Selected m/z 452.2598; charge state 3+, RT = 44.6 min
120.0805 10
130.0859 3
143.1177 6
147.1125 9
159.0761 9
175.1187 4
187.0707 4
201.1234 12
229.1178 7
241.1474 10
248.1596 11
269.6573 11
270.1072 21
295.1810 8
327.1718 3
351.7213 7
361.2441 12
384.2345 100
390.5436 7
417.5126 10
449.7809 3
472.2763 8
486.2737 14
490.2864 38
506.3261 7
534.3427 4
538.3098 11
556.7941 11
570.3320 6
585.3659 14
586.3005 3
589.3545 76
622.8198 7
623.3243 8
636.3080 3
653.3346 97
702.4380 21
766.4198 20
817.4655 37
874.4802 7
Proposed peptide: RLNPGDIVELTK (secure, 99%)
Theoretical neutral mass: 1353.7616 Da; Precursor error: -3.0 ppm; Intensity explained: 83%; Protein: Proto-oncogene vav (VAV1, P15498); Organism: Homo sapiens; Precursor neutral mass: 1353.758 Da
Labelled peaks: 130.0859 is y_1-17; 147.1125 is y_1; 201.1234 is int(DI-28); 229.1178 is int(DI); 241.1474 is b_4^2; 248.1596 is y_2; 269.6573 is b_5^2; 270.1072 is int(PGD); 295.1810 is y_5^2; 327.1718 is b_6^2; 351.7213 is y_6^2; 361.2441 is y_3; 384.2345 is b_3; 472.2763 is y_4-18; 486.2737 is y_9^2; 490.2864 is y_4; 538.3098 is b_5; 589.3545 is y_5; 636.3080 is b_6-17; 653.3346 is b_6; 702.4380 is y_6; 766.4198 is b_7; 817.4655 is y_7; 874.4802 is y_8

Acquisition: The sample comes from Homo sapiens. Fragmentation = HCD.